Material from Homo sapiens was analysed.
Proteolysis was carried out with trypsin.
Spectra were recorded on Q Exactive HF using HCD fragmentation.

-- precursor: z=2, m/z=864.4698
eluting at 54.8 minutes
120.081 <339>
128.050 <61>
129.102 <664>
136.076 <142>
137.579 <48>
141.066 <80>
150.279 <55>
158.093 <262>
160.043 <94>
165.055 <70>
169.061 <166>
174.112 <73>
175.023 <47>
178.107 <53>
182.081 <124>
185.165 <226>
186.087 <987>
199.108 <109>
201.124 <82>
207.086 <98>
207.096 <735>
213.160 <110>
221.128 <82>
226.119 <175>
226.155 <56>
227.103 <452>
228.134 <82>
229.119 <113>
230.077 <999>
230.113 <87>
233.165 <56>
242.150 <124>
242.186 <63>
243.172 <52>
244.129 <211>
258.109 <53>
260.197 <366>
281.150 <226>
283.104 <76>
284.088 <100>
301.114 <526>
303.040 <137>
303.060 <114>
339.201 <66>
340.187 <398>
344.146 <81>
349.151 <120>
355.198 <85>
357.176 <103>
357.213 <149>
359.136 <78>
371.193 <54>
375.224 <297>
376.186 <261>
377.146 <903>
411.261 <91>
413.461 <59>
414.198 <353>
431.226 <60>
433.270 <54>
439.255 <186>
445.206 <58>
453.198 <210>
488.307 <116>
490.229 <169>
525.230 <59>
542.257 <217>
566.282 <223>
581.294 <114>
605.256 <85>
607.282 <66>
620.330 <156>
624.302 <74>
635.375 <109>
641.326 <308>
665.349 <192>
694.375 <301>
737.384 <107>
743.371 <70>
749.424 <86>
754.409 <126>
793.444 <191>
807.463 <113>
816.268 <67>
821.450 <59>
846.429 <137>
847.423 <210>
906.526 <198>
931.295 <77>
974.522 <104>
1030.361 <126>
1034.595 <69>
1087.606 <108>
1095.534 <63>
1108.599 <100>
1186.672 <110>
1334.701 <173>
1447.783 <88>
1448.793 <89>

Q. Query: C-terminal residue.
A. Tyrosine, Y.

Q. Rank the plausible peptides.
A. NADLQVLKPEPELVY (confidence 0.99)

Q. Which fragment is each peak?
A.
136.076	immonium Y
158.093	a2
169.061	b2-NH3
182.081	y1
186.087	b2
281.150	y2
283.104	b3-H2O
284.088	b3-NH3
301.114	b3
340.187	PEL internal
355.198	KPE internal
357.176	DLQ internal
414.198	b4
439.255	PELV internal
453.198	PEPE internal
525.230	b5-NH3
542.257	b5
566.282	PEPEL internal
620.330	y5
624.302	b6-NH3
641.326	b6
665.349	PEPELV internal
737.384	b7-NH3
754.409	b7
846.429	y7
974.522	y8
1087.606	y9
1108.599	b10
1186.672	y10
1334.701	b12
1447.783	b13
1448.793	b13 M+1

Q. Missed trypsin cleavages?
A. The peptide contains none.